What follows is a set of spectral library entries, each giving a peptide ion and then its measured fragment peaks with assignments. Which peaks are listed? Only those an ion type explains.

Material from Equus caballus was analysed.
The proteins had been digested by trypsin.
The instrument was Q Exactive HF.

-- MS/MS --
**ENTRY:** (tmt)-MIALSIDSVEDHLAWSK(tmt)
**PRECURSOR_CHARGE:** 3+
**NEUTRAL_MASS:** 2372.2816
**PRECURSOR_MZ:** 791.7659
[110.072,999] H immonium
[159.113,34] internal SV-28
[173.128,33] internal LS-28
[187.108,30] internal SV
[201.123,50] internal LS
[223.155,78] y2-18(2+)
[225.098,100] internal DH-28
[229.118,41] internal ID
[230.170,734] cleaved tag
[251.150,85] internal HL
[253.093,113] internal DH
[298.140,28] internal SID-18
[316.150,68] internal SID
[333.215,62] a1
[361.210,194] b1
[364.125,33] internal EDH-18
[366.177,38] internal DHL
[376.276,371] y1
[382.135,69] internal EDH
[446.300,42] a2
[463.307,445] y2
[474.295,186] b2
[485.787,40] y6(2+)
[545.332,262] b3
[649.387,498] y3
[658.416,291] b4
[720.424,815] y4
[727.437,122] b5-18
[745.448,302] b5
[770.897,146] b12(2+)
[827.440,43] b13(2+)
[833.508,313] y5
[840.521,74] b6-18
[858.532,72] b6
[862.958,45] b14(2+)
[970.567,62] y6
[973.558,255] b7
[1042.580,102] b8-18
[1060.591,154] b8
[1085.594,46] y7
[1141.649,54] b9-18
[1159.659,51] b9
[1214.637,45] y8
[1288.702,80] b10
[1403.729,333] b11
How sure: 99%